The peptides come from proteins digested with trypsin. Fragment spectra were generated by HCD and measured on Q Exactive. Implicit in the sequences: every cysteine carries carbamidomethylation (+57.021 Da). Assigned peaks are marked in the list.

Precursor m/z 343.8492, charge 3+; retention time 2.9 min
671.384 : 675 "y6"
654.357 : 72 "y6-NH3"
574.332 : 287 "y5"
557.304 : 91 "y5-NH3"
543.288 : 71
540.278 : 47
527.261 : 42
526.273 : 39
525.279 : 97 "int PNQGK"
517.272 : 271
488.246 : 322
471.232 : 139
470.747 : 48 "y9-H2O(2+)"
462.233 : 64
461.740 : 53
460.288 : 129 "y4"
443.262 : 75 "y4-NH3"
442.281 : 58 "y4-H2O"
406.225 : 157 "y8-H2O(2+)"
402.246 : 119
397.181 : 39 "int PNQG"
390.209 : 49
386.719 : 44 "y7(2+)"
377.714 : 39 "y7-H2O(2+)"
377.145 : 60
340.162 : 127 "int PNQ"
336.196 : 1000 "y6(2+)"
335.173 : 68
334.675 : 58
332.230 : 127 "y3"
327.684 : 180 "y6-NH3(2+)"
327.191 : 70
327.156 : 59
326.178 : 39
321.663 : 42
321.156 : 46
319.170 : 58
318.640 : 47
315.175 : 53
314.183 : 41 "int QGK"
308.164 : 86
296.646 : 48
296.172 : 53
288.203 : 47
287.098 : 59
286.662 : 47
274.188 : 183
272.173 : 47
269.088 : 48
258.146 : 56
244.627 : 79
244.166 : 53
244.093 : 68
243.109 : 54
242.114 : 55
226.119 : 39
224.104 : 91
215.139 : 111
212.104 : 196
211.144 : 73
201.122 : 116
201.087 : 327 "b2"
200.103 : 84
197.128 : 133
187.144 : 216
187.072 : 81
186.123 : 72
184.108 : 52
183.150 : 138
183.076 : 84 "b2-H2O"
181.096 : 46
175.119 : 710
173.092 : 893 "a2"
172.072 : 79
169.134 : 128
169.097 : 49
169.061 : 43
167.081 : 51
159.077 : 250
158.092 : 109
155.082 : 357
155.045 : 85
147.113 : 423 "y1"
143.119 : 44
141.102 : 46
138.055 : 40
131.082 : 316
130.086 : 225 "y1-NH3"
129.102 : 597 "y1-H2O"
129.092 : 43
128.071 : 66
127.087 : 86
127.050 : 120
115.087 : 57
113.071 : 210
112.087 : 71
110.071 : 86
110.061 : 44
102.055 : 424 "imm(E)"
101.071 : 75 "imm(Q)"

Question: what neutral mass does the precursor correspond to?
1028.526 Da; that is (m/z − 1.00728) times 3.

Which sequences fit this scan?
AEGTPNQGKK, probability 99%